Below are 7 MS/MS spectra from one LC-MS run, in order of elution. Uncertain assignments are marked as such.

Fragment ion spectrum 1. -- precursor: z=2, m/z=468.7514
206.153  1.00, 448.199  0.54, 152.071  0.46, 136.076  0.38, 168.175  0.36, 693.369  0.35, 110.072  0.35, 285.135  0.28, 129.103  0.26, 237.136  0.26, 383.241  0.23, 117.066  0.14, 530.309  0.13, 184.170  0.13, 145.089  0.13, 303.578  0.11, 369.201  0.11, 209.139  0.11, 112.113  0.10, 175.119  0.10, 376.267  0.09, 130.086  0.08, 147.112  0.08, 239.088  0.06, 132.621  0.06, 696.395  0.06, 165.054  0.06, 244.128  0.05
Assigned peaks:
m/z 110.072: immonium H
m/z 117.066: a2
m/z 129.103: y1-H2O
m/z 130.086: y1-NH3
m/z 136.076: immonium Y
m/z 147.112: y1
m/z 244.128: b3
m/z 383.241: y3
m/z 448.199: internal-YFH
m/z 530.309: y4
m/z 693.369: y5
Interpretation: SGVYFHVK - medium, 80%

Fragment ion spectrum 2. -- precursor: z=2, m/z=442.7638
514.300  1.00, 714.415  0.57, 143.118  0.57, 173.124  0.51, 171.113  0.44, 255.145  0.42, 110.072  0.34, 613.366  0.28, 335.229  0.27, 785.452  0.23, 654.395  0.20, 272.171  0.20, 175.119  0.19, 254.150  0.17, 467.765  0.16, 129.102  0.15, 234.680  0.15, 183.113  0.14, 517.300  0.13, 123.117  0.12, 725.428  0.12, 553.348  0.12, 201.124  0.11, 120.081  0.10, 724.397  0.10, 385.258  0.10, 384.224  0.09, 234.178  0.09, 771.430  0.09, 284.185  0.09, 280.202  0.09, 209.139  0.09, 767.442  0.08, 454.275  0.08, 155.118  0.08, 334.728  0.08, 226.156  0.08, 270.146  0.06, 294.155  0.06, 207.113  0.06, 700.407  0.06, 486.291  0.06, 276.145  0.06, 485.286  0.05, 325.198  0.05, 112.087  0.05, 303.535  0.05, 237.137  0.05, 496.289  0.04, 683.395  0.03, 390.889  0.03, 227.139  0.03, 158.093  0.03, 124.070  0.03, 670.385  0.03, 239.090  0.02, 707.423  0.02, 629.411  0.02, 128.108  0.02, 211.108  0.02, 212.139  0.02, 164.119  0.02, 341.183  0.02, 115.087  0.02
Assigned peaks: no ion series assigned
Interpretation: unassigned

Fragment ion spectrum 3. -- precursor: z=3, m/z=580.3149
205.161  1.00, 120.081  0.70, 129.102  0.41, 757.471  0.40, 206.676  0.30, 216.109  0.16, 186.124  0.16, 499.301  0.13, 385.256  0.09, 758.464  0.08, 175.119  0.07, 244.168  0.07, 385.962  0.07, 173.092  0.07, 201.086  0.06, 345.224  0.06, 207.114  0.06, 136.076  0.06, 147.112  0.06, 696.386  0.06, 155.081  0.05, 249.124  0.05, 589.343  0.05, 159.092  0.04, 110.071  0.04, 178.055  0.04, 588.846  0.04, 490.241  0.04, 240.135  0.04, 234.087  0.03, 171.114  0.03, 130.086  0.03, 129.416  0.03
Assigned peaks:
m/z 120.081: immonium F
m/z 136.076: immonium Y
m/z 173.092: a2
m/z 175.119: y1
m/z 201.086: b2
m/z 385.256: y3
m/z 588.846: y10(2+)
m/z 589.343: y10(2+) iso1
m/z 696.386: y12(2+)
m/z 757.471: y6
Interpretation: EAFSQYAGKPFKPIR - medium, 80%

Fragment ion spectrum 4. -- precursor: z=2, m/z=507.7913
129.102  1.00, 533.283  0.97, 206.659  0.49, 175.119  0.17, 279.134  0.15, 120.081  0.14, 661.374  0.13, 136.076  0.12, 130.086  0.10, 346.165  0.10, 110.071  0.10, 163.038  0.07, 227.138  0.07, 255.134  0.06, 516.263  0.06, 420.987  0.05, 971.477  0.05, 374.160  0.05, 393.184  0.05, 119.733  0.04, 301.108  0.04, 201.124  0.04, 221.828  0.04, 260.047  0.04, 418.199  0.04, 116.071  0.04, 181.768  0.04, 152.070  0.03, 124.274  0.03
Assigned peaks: no ion series assigned
Interpretation: no peptide assigned

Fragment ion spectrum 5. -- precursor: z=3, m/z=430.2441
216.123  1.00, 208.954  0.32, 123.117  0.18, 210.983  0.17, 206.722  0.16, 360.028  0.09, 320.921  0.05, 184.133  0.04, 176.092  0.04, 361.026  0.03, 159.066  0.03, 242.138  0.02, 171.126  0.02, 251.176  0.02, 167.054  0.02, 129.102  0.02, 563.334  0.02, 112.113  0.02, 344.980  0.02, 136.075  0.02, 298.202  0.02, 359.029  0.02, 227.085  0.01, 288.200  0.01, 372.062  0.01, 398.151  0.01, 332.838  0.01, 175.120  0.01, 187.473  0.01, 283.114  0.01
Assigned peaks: no ion series assigned
Interpretation: no peptide assigned

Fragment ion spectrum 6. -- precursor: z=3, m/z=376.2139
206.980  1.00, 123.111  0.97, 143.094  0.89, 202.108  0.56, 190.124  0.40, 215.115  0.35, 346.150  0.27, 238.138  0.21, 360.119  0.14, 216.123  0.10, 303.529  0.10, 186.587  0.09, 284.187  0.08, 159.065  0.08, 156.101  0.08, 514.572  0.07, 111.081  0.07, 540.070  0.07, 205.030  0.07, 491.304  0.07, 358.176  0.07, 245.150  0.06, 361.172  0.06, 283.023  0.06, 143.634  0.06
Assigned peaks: no ion series assigned
Interpretation: no confident match

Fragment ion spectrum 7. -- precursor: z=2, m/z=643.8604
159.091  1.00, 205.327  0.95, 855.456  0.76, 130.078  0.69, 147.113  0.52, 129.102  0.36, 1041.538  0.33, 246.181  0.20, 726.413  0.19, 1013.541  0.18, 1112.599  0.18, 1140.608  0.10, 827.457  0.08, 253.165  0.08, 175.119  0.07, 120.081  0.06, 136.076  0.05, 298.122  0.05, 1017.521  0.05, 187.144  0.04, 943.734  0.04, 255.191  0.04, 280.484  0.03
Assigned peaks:
m/z 129.102: y1-H2O
m/z 147.113: y1
m/z 159.091: immonium W
m/z 246.181: y2
m/z 253.165: b2-NH3
m/z 726.413: b6
m/z 827.457: a7
m/z 855.456: b7
m/z 1013.541: a8
m/z 1017.521: y8
m/z 1041.538: b8
m/z 1140.608: b9
Interpretation: LRDVLEEWVK - fairly high, 95%
Modifications: none
Monoisotopic mass: 1285.7030 Da
Precursor mass error: +2.5 ppm
Explained intensity: 64%
Backbone bonds with an ion: 5 of 9

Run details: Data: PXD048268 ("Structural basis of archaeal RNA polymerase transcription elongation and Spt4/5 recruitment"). The sample was taken from Pyrococcus furiosus. His-tag pulldown on MagneHis beads from lysed cells, acetone precipitation, SDS-PAGE with 23 gel slices, in-gel trypsin digestion, C18 nanoLC, Q Exactive HF DDA Top30; Mascot-merged results per lane. Sample details: material: His-tag affinity eluate from cell lysate; genotype: His-tagged rpoD (RNA polymerase subunit D); treatment: pulldown bait: His-tagged RNA polymerase; time: 12 hours growth; medium: half-strength SME with yeast extract, peptone, pyruvate; setting: 95 °C, anaerobic. enzyme=trypsin. Spectra from Q Exactive HF.